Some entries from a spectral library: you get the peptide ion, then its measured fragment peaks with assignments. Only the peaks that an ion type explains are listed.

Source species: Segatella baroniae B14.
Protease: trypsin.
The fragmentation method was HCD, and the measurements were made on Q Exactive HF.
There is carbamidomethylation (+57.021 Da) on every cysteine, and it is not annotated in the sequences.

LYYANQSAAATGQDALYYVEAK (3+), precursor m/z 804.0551
186.09 : 10% <internal-AN>
218.15 : 25% <y2+>
229.12 : 7% <internal-VE>
243.11 : 10% <internal-NQ>
244.09 : 8% <internal-QD>
249.16 : 62% <a2+>
277.15 : 42% <b2+>
287.13 : 9% <internal-QSA>
299.14 : 17% <internal-YY-CO>
300.16 : 13% <internal-DAL>
301.11 : 14% <internal-GQD>
327.13 : 19% <internal-YY>
329.18 : 27% <y3-H2O+>
347.19 : 27% <y3+>
392.18 : 8% <internal-YVE>
402.16 : 15% <internal-TGQD>
440.22 : 24% <b3+>
446.26 : 36% <y4+>
463.22 : 14% <internal-DALY>
477.21 : 7% <internal-YANQ>
511.25 : 10% <b4+>
591.30 : 10% <y10-H2O++>
609.33 : 63% <y5+>
625.30 : 9% <b5+>
736.33 : 10% <b6-NH3+>
753.36 : 12% <b6+>
772.39 : 100% <y6+>
822.38 : 8% <b7-H2O+>
823.37 : 9% <b7-NH3+>
840.39 : 8% <b7+>
885.47 : 53% <y7+>
893.42 : 9% <b8-H2O+>
894.40 : 17% <b8-NH3+>
911.43 : 15% <b8+>
956.51 : 49% <y8+>
965.44 : 16% <b9-NH3+>
982.46 : 15% <b9+>
1036.48 : 11% <b10-NH3+>
1053.50 : 13% <b10+>
1071.53 : 61% <y9+>
1154.56 : 7% <b11+>
1182.57 : 9% <y10-NH3+>
1199.59 : 16% <y10+>
1256.62 : 41% <y11+>
1357.66 : 21% <y12+>
1410.69 : 8% <y13-H2O+>
1428.69 : 8% <y13+>
P(correct): 99%

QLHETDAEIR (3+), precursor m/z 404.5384
84.04 : 11% <immonium E-H2O>
86.10 : 100% <immonium L/I>
88.04 : 3% <immonium D>
101.07 : 3% <a1+>
102.06 : 8% <immonium E>
110.07 : 15% <immonium H>
158.09 : 6% <y1-NH3+>
175.12 : 32% <y1+>
224.14 : 3% <b2-H2O+>
245.62 : 3% <b4-H2O++>
271.18 : 4% <y2-NH3+>
288.20 : 33% <y2+>
353.66 : 4% <b6-H2O++>
361.20 : 6% <b3-H2O+>
362.18 : 10% <b3-NH3+>
399.24 : 7% <y3-H2O+>
417.25 : 14% <y3+>
488.28 : 15% <y4+>
491.23 : 6% <b4-NH3+>
592.27 : 3% <b5-NH3+>
603.31 : 8% <y5+>
704.36 : 6% <y6+>
707.30 : 7% <b6-NH3+>
833.40 : 5% <y7+>
P(correct): 99%

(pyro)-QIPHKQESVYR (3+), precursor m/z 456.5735
101.07 : 7% <immonium Q>
102.06 : 6% <immonium E>
110.07 : 38% <immonium H>
136.08 : 23% <immonium Y>
158.09 : 5% <y1-NH3+>
159.11 : 6% <internal-SV-CO>
175.12 : 25% <y1+>
187.11 : 4% <internal-SV>
197.13 : 93% <a2+>
207.12 : 20% <internal-PH-CO>
225.12 : 4% <b2+>
235.12 : 48% <internal-PH>
266.16 : 16% <internal-HK>
294.18 : 5% <a3+>
321.16 : 11% <y2-NH3+>
338.18 : 42% <y2+>
349.52 : 7% <y8+++>
363.22 : 9% <internal-PHK>
381.87 : 57% <y9+++>
431.24 : 6% <a4+>
437.25 : 28% <y3+>
446.24 : 4% <y7-H2O++>
446.73 : 7% <y7-NH3++>
459.24 : 6% <b4+>
491.27 : 5% <internal-PHKQ>
514.77 : 10% <y8-H2O++>
515.26 : 13% <y8-NH3++>
523.77 : 75% <y8++>
524.28 : 100% <y4+>
563.30 : 5% <y9-H2O++>
563.79 : 7% <y9-NH3++>
572.30 : 32% <y9++>
587.33 : 6% <b5+>
635.32 : 8% <y5-H2O+>
653.33 : 28% <y5+>
763.38 : 5% <y6-H2O+>
764.36 : 14% <y6-NH3+>
781.39 : 39% <y6+>
909.48 : 32% <y7+>
P(correct): 99%

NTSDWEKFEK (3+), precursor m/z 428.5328
102.06 : 22% <immonium E>
120.08 : 47% <immonium F>
129.10 : 100% <y1-H2O+>
130.09 : 51% <y1-NH3+>
147.11 : 65% <y1+>
159.09 : 75% <immonium W>
161.09 : 10% <internal-TS-CO>
171.08 : 40% <internal-TS-H2O>
175.07 : 13% <internal-SD-CO>
188.10 : 24% <a2+>
189.09 : 17% <internal-TS>
199.07 : 10% <b2-NH3+>
203.07 : 8% <internal-SD>
216.10 : 13% <b2+>
249.12 : 8% <internal-FE-CO>
258.14 : 26% <y2-H2O+>
274.12 : 21% <internal-DW-CO>
276.16 : 23% <y2+>
277.12 : 8% <internal-FE>
302.11 : 11% <internal-DW>
316.13 : 8% <internal-WE>
331.68 : 14% <y5-H2O++>
405.21 : 15% <y3-H2O+>
423.22 : 59% <y3+>
425.21 : 16% <y6-NH3++>
433.72 : 46% <y6++>
491.24 : 52% <y7++>
534.75 : 36% <y8++>
551.32 : 34% <y4+>
662.35 : 13% <y5-H2O+>
680.36 : 41% <y5+>
866.44 : 23% <y6+>
981.47 : 12% <y7+>
P(correct): 99%

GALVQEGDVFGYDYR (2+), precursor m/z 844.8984
136.08 : 7% <immonium Y>
157.13 : 11% <internal-AL-CO>
175.12 : 13% <y1+>
185.13 : 4% <internal-AL>
185.16 : 12% <internal-LV-CO>
213.16 : 5% <internal-LV>
214.15 : 3% <a3+>
228.13 : 13% <internal-VQ>
242.15 : 91% <b3+>
258.11 : 10% <internal-QE>
313.22 : 16% <a4+>
321.16 : 4% <y2-NH3+>
338.18 : 100% <y2+>
341.22 : 22% <b4+>
357.18 : 4% <internal-VQE>
430.15 : 5% <internal-QEGD>
452.25 : 3% <b5-NH3+>
453.21 : 12% <y3+>
598.32 : 4% <b6+>
616.27 : 6% <y4+>
665.79 : 15% <y11-H2O++>
673.29 : 41% <y5+>
820.36 : 57% <y6+>
919.43 : 48% <y7+>
1034.46 : 15% <y8+>
1091.48 : 93% <y9+>
1202.51 : 10% <y10-H2O+>
1220.52 : 89% <y10+>
1330.57 : 16% <y11-H2O+>
1331.55 : 47% <y11-NH3+>
1348.58 : 74% <y11+>
1447.65 : 19% <y12+>
P(correct): 99%